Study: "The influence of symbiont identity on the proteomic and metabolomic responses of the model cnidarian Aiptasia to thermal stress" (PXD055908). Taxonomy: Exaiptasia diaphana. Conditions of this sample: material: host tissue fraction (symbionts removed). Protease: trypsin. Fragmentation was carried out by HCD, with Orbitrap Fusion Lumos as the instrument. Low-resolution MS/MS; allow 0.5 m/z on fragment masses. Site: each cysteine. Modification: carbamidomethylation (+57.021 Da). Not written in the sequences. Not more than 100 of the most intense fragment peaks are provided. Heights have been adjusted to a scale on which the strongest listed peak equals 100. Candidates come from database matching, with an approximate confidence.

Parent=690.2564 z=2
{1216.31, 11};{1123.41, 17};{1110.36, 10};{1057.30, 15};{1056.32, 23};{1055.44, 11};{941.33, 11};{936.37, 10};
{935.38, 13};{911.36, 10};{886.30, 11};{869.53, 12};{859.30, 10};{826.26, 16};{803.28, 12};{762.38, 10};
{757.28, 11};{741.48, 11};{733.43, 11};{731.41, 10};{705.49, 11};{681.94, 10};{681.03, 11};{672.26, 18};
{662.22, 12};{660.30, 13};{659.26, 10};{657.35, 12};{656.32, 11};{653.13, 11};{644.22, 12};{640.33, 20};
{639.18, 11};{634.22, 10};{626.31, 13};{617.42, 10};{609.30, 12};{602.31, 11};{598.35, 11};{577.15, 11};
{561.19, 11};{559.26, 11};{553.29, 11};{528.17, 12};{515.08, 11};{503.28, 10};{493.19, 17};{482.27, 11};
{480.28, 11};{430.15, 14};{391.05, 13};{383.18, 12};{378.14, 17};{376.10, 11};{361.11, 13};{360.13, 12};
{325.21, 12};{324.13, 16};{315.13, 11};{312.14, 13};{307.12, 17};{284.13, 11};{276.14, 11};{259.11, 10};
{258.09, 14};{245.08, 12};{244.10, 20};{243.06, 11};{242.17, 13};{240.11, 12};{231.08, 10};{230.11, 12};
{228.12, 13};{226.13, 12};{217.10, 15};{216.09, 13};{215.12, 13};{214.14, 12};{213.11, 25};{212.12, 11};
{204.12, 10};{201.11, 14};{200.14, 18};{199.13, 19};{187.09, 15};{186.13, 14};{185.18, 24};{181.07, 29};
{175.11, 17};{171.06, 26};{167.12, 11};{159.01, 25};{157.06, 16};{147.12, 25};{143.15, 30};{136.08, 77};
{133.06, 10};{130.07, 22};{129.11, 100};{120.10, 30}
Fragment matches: 147.12 (y1 +K), 307.12 (y2 +C), 378.14 (y3 +A), 493.19 (y4 +D), 640.33 (y5 +F), 826.26 (y6 +W), 941.33 (y7 +D), 1056.32 (y8 +D), 324.13 (b2 +YC), 129.11 (y1-H2O), 360.13 (y3-H2O), 361.11 (y3-NH3), 120.10 (immonium F), 159.01 (immonium W), 1057.30 (y8 iso1)
Leading candidate: YCDDWFDACK
Match confidence: secure
PTMs: only the fixed ones
Molecular formula: C60H78N14O20S2
Theoretical neutral mass: 1378.4958 Da
Share of listed intensity explained: 23%